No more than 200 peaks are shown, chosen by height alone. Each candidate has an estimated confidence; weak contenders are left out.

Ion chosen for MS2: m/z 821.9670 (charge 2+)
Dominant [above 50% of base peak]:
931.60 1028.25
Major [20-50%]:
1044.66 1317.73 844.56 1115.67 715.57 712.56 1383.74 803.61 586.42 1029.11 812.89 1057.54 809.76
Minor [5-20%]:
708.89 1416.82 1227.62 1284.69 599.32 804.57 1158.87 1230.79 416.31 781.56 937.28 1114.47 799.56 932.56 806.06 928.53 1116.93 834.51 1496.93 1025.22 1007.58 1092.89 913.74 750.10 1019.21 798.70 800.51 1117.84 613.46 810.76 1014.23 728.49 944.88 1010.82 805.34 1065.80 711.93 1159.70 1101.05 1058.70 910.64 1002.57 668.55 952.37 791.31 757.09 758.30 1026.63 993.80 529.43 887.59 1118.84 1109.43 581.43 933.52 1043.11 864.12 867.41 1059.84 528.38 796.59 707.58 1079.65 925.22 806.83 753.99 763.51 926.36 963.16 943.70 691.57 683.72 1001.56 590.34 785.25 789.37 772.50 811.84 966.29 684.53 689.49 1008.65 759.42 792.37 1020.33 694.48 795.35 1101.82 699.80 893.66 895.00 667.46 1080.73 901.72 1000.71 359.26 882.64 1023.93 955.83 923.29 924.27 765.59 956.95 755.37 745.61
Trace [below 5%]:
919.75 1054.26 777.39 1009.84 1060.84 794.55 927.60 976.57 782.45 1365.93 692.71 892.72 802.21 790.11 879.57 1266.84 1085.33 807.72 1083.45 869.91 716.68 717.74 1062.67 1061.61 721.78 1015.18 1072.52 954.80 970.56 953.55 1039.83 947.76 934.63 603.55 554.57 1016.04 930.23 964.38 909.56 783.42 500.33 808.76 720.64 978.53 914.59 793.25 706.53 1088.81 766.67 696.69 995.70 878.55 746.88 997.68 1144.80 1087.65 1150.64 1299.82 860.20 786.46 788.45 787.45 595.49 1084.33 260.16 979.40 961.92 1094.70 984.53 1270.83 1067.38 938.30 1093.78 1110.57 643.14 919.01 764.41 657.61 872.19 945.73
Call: ILVSDALSEEGLGVLK
Probability: 0.99
Modified residues: none | Molecular formula: C73H127N17O25 | Explained intensity: 38% | Bonds covered: 14 of 15 | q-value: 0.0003 | Stretches of unproven order: none
Marked peaks:
260.16 y2+
359.26 y3+
416.31 y4+
500.33 a5+
528.38 b5+
529.43 y5+
581.43 b6-H2O+
586.42 y6+
599.32 b6+
694.48 b7-H2O+
708.89 y14++
712.56 b7+
715.57 y7+
716.68 y7+ isotope
781.56 b8-H2O+
782.45 b8-H2O+ isotope
799.56 b8+
812.89 precursor-H2O++
844.56 y8+
928.53 b9+
931.60 y9+
932.56 y9+ isotope
1026.63 y10-H2O+
1044.66 y10+
1057.54 b10+
1058.70 b10+ isotope
1114.47 b11+
1115.67 y11+
1227.62 b12+
1230.79 y12+
1284.69 b13+
1317.73 y13+
1383.74 b14+
1416.82 y14+
1496.93 b15+

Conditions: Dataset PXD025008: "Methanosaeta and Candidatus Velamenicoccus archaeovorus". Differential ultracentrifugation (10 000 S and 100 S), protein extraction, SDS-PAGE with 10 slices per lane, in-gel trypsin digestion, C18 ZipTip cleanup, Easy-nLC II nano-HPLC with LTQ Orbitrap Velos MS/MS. Sample details: run type: fraction series; organism: Methanosaeta and Candidatus Velamenicoccus archaeovorus (enrichment culture); material: cells; medium: methanogenic medium with limonene as carbon source; fraction: gel slice 10. Proteins were subjected to digestion with trypsin. Note that the data were acquired on LTQ Orbitrap Velos with CID fragmentation. Expect fragment mass errors of up to 0.5 m/z.